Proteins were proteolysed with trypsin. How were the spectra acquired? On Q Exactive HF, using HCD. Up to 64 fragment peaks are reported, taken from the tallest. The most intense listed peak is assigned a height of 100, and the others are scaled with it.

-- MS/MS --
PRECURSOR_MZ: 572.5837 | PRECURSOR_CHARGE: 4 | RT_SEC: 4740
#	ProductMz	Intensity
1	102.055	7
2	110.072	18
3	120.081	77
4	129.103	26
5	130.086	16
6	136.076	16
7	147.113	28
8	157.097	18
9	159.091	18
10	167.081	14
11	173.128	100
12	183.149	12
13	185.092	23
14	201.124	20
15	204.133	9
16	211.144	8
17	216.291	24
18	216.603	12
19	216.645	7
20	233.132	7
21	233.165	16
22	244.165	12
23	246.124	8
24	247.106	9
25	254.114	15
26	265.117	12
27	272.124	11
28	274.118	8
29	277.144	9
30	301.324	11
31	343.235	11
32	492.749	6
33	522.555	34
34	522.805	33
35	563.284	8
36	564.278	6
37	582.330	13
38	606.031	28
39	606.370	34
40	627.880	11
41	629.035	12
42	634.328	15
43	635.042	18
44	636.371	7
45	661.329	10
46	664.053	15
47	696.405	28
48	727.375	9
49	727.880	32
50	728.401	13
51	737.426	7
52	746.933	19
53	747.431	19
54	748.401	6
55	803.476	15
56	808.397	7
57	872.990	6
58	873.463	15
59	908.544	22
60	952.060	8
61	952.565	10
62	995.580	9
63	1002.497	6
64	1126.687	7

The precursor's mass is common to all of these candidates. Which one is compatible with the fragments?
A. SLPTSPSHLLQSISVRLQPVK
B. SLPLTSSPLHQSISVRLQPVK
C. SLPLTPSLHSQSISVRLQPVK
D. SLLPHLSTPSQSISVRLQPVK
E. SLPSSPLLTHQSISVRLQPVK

E = SLPSSPLLTHQSISVRLQPVK. Matched b and y ions per candidate: 8 for A, 8 for B, 8 for C, 6 for D and 14 for E.

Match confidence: 0.99
Interpreted peaks:
147.113  y1 +K
343.235  y3 +PV
1126.687  y10
627.880  y11²⁺ +Q
696.405  y12²⁺ +H
746.933  y13²⁺ +T
803.476  y14²⁺ +L
908.544  y16²⁺ +PL
606.031  y16³⁺
952.060  y17²⁺ +S
635.042  y17³⁺
995.580  y18²⁺ +S
664.053  y18³⁺
522.555  y19⁴⁺ +P
201.124  b2 +SL
129.103  y1-H2O
130.086  y1-NH3
173.128  a2
254.114  int. PSS-H2O
272.124  int. PSS
110.072  imm. H
522.805  y19⁴⁺ isotope
606.370  y16³⁺ isotope
747.431  y13²⁺ isotope
952.565  y17²⁺ isotope